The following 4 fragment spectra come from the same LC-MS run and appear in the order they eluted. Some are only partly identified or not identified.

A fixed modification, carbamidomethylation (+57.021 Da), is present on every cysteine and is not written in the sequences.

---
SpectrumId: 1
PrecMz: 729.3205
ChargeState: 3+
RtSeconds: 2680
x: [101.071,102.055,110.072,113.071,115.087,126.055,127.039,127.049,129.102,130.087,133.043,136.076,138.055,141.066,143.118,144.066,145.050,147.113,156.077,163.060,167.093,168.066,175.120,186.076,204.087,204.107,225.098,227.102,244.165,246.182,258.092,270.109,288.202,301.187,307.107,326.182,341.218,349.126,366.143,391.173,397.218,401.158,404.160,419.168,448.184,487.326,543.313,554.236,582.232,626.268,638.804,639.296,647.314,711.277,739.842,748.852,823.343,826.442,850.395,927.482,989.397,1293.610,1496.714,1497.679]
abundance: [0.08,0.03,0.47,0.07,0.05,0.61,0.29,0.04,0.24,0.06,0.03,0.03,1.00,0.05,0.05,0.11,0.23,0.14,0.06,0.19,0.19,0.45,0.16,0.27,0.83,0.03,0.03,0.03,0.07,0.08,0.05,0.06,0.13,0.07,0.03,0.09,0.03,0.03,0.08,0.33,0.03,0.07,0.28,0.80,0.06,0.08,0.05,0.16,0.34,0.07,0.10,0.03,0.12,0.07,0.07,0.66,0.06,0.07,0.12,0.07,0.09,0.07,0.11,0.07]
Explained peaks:
138.055  HexNAc fragment oxonium
204.087  HexNAc oxonium
748.852  Y1++
110.072  immonium H
168.066  HexNAc-2H2O oxonium
404.160  b7++
186.076  HexNAc-H2O oxonium
129.102  y1-H2O
147.113  y1
647.314  Y0++
850.395  Y2++
144.066  HexNAc fragment oxonium
1496.714  Y1
101.071  immonium Q
487.326  y4
366.143  HexHexNAc oxonium
246.182  y2
927.482  y8
1293.610  Y0
826.442  y7
244.165  y4++
130.087  y1-NH3
225.098  internal HS
341.218  internal IQV
349.126  b3-H2O
Top hit: DN(HexNAc2Hex3)HTHSDIQVK
P(correct): 90%
Modified residues: an N-glycan of composition HexNAc2Hex3 on N2
Chemical formula: C87H140N20O45
Calculated mass: 2184.9281 Da
Precursor mass error: +5.3 ppm
Cleavages seen: 5 of 10
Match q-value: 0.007
From protein: 5'-3' exonuclease PLD3 (PLD3, Q8IV08)
Protein's organism: Homo sapiens
Neutral mass: 2184.940 Da

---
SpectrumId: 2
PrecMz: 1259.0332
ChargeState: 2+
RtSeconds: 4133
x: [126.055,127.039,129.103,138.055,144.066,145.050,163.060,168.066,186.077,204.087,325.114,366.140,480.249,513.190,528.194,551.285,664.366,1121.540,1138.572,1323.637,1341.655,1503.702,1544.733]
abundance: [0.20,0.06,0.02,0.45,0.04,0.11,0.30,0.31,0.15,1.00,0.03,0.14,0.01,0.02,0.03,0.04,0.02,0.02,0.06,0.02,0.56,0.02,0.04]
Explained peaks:
204.087  HexNAc oxonium
1341.655  Y1
138.055  HexNAc fragment oxonium
168.066  HexNAc-2H2O oxonium
186.077  HexNAc-H2O oxonium
366.140  HexHexNAc oxonium
1138.572  Y0
1544.733  Y2
551.285  y5
144.066  HexNAc fragment oxonium
528.194  Hex2HexNAc oxonium
664.366  y6
129.103  y1-H2O
480.249  y4
Top hit: SN(HexNAc2Hex6)TTALAEFGK
P(correct): 90%
Modified residues: an N-glycan of composition HexNAc2Hex6 on N2
Chemical formula: C101H165N15O58
Calculated mass: 2516.0423 Da
Precursor mass error: +3.8 ppm
Cleavages seen: 3 of 10
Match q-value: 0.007
From protein: N-fatty-acyl-amino acid synthase/hydrolase PM20D1 (PM20D1, Q6GTS8)
Protein's organism: Homo sapiens
Neutral mass: 2516.052 Da

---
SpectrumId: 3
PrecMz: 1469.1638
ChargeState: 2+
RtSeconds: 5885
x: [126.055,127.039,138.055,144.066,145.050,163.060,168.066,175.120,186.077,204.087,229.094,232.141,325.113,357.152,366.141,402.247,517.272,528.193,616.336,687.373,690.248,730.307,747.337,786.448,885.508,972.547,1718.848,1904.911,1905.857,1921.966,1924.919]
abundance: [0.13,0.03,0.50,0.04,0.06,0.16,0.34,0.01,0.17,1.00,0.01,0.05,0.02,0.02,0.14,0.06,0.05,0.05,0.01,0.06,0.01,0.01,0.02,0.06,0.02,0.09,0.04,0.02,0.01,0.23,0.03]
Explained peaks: none made
Top hit: no peptide assigned
Neutral mass: 2936.313 Da

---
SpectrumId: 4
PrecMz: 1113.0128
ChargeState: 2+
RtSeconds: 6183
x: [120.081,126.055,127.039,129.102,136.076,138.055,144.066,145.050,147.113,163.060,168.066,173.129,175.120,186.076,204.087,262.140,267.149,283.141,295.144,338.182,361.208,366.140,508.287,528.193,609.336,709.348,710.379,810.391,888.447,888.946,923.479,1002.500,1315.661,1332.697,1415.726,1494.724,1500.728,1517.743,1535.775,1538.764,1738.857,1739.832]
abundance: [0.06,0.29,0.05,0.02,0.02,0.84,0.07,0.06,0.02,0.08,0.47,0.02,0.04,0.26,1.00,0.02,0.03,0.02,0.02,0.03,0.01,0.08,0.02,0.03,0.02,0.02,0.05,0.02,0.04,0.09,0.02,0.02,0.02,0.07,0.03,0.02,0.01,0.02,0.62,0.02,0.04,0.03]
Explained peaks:
204.087  HexNAc oxonium
138.055  HexNAc fragment oxonium
1535.775  Y1
168.066  HexNAc-2H2O oxonium
186.076  HexNAc-H2O oxonium
366.140  HexHexNAc oxonium
1332.697  Y0
144.066  HexNAc fragment oxonium
120.081  immonium F
710.379  y6
1738.857  Y2
175.120  y1
338.182  y2
528.193  Hex2HexNAc oxonium
267.149  a2
508.287  y4
295.144  b2
609.336  y5
136.076  immonium Y
Top hit: FFTN(HexNAc2Hex3)LTTGIYR
P(correct): 90%
Modified residues: an N-glycan of composition HexNAc2Hex3 on N4
Chemical formula: C97H149N17O42
Calculated mass: 2224.0046 Da
Precursor mass error: +2.9 ppm
Cleavages seen: 6 of 10
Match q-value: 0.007
From protein: N-fatty-acyl-amino acid synthase/hydrolase PM20D1 (PM20D1, Q6GTS8)
Protein's organism: Homo sapiens
Neutral mass: 2224.011 Da

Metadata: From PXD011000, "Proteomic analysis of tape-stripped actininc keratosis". Sample: Homo sapiens. The sample: material: skin stratum corneum (tape strip); clinical group: actinic keratosis lesion. Digestion was done with trypsin. Instrument used: Q Exactive. Fragmentation used: HCD.